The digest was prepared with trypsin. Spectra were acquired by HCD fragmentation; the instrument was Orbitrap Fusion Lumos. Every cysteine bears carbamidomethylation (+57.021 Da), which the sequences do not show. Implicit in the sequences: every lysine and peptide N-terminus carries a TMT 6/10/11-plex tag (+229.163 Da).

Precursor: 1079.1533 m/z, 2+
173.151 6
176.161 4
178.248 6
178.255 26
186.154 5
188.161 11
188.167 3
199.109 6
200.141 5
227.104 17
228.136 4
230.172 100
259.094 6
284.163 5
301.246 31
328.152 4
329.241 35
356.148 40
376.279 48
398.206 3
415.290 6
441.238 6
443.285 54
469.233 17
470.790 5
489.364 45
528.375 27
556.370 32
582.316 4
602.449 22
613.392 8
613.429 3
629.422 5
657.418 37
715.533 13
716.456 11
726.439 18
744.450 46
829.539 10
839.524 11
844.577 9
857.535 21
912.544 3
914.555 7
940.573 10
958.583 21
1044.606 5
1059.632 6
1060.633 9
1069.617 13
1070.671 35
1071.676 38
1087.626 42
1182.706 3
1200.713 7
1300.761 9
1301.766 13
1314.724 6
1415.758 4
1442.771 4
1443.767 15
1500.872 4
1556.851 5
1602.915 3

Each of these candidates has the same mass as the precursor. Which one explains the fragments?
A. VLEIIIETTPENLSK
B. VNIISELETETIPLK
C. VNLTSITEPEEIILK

C fits best.

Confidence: 99%
Ions assigned: 199.109: internal-EP-CO, 200.141: internal-NL-CO, 227.104: internal-EP, 228.136: internal-NL, 230.172: intact tag, 259.094: internal-EE, 301.246: a1, 328.152: internal-TEP, 329.241: b1, 356.148: internal-EPE, 376.279: y1, 415.290: a2, 441.238: internal-ITEP, 443.285: b2, 469.233: internal-PEEI, 489.364: y2, 528.375: a3, 556.370: b3, 582.316: internal-PEEII, 602.449: y3, 629.422: a4, 657.418: b4, 715.533: y4, 716.456: a5, 726.439: b5-H2O, 744.450: b5, 829.539: a6, 839.524: b6-H2O, 844.577: y5, 857.535: b6, 940.573: b7-H2O, 958.583: b7, 1059.632: a8, 1069.617: b8-H2O, 1070.671: y7, 1071.676: y7 iso1, 1087.626: b8, 1300.761: y9, 1301.766: y9 iso1, 1442.771: b11, 1500.872: y11